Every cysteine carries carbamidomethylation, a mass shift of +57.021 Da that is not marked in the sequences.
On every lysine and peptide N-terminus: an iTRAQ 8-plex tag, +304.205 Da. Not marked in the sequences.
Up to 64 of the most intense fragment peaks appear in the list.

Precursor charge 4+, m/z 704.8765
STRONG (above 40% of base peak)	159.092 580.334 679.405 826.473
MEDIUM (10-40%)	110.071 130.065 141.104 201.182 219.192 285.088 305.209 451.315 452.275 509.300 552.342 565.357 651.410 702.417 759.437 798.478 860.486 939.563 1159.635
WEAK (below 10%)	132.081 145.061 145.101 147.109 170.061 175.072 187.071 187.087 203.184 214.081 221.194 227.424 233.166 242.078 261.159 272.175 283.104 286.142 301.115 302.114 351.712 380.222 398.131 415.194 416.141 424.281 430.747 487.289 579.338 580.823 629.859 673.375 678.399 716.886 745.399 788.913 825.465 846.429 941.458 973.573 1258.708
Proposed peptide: FGAVFLWDSGSSVGEITGHNK [99%]
Modified residues: only the fixed ones
Molecular formula: C114[13C]14H194N32[15N]2O37
Precursor error: +0.5 ppm
Bonds covered: 19 of 20
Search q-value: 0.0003
Residues whose order the peaks leave open: G14-E15
Assignments: 159.092 imm(W) | 679.405 b4 | 580.334 b3 | 826.473 b5 | 939.563 b6 | 860.486 y5 | 565.357 y2 | 759.437 y4 | 509.300 b2 | 1159.635 y8 | 452.275 b1 | 451.315 y1 | 552.342 a3 | 702.417 y3 | 651.410 a4 | 110.071 imm(H) | 798.478 a5 | 305.209 intact tag | 973.573 y6 | 430.747 y5 2+ | 302.114 internal WD | 351.712 y3 2+ | 233.166 internal FL-CO | 629.859 y9 2+ | 788.913 y13 2+ | 487.289 y6 2+ | 380.222 y4 2+ | 745.399 y12 2+ | 673.375 y10 2+ | 145.061 internal SG | 424.281 a1 | 175.072 internal SS | 187.071 internal GE | 261.159 internal FL | 1258.708 y9 | 716.886 y11 2+ | 415.194 internal LWD | 846.429 y14 2+

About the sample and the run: The analysed material came from Capra hircus. Sample conditions: strain: Anhui white goat; material: ovary; itraq mix: prepubertal and pubertal ovaries. Digest: trypsin. These spectra were measured on Q Exactive HF.